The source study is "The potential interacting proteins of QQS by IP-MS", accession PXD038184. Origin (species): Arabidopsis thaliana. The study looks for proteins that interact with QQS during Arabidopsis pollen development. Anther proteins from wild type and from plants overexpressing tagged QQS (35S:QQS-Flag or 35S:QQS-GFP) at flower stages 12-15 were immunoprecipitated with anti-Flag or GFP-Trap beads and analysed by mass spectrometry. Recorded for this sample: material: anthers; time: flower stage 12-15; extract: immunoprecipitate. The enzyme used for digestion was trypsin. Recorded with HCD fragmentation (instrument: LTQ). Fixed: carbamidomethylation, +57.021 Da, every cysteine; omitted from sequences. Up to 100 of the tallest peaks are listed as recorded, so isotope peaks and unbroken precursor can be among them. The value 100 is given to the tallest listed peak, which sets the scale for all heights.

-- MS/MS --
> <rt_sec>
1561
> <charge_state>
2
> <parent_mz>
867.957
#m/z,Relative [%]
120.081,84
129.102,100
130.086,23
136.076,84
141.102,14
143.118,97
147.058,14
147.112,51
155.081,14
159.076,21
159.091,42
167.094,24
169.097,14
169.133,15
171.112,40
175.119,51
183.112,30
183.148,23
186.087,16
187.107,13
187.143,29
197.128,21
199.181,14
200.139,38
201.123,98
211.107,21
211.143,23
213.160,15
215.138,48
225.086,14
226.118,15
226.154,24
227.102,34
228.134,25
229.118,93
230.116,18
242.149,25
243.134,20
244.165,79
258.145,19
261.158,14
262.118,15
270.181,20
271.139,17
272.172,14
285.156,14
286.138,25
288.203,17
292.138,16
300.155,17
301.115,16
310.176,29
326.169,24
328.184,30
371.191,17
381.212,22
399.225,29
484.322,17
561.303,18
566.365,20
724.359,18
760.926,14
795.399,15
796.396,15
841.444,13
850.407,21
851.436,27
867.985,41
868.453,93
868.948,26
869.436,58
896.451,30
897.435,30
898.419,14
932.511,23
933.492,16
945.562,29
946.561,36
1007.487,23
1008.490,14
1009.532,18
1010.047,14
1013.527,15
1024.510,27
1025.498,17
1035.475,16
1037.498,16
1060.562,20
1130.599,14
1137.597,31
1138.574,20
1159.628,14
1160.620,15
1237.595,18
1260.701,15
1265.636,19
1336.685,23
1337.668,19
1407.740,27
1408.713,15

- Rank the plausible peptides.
  * EVVAAQLQTAYEWVK | secure, 99%

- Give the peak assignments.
  129.102 y1-H2O+; 130.086 y1-NH3+; 136.076 Y immonium; 147.112 y1+; 159.091 W immonium; 201.123 a2+; 211.107 b2-H2O+; 229.118 b2+; 242.149 int(VAA); 270.181 int(VVA); 271.139 int(AAQ); 310.176 b3-H2O+; 328.184 b3+; 381.212 b4-H2O+; 399.225 b4+; 561.303 y4+; 724.359 y5+; 795.399 y6+; 796.396 y6+ iso1; 896.451 y7+; 1007.487 y8-NH3+; 1008.490 y8-NH3+ iso1; 1024.510 y8+; 1137.597 y9+; 1265.636 y10+; 1336.685 y11+; 1407.740 y12+

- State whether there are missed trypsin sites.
  Count: 0.

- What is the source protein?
  Protein CLMP1 (CLMP1, O48802), residues 536 to 550; the same sequence is also encoded elsewhere (other genes: 2).

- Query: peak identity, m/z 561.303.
  That's y4+ at m/z 561.303, in other words the last 4 residues (EWVK), charge 1+.

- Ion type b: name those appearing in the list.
  b2, b3 and b4.